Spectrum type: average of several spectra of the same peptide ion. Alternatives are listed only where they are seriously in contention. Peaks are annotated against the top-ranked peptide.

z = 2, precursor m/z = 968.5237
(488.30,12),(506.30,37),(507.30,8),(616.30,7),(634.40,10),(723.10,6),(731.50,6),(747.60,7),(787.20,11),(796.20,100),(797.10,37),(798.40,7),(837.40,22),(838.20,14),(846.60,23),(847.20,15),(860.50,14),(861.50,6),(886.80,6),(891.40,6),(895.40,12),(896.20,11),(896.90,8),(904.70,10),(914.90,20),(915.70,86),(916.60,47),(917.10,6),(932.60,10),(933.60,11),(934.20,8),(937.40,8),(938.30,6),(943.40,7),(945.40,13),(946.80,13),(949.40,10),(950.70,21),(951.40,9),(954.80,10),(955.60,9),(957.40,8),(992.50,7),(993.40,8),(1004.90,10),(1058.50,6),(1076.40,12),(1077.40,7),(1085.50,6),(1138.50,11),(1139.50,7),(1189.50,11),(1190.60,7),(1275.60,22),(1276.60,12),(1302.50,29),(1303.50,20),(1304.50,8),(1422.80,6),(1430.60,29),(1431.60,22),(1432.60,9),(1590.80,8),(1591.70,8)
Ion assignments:
  506.30 y(4)
  634.40 y(5) +K
  860.50 y(7) +IL
  1138.50 y(9) +YD
  1275.60 y(10) +H
  1422.80 y(11) +F
  1590.80 y(13) +PA
  796.20 y(13) 2+
  846.60 y(14) 2+ +T
  798.40 b(7)
  1076.40 b(9) +YD
  1189.50 b(10) +I
  1302.50 b(11) +L
  1430.60 b(12) +K
  895.40 b(15) 2+ +PYV
  616.30 y(5)-H2O
  943.40 b(8)-H2O
  1058.50 b(9)-H2O
  488.30 y(8) 2+ or y(4)-H2O
  507.30 y(4) isotope
  861.50 y(7) isotope
  1077.40 b(9) isotope
  1139.50 y(9) isotope
  1190.60 b(10) isotope
  1276.60 y(10) isotope
  1303.50 b(11) isotope
  1431.60 b(12) isotope
  1591.70 y(13) isotope
Assignment: MLTPAFHYDILKPYVK (99%)
Share of listed intensity explained: 48%

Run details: The material is from Rattus norvegicus. The experiment used CID for fragmentation. Fragments were measured at unit resolution, so match them within 0.5 m/z.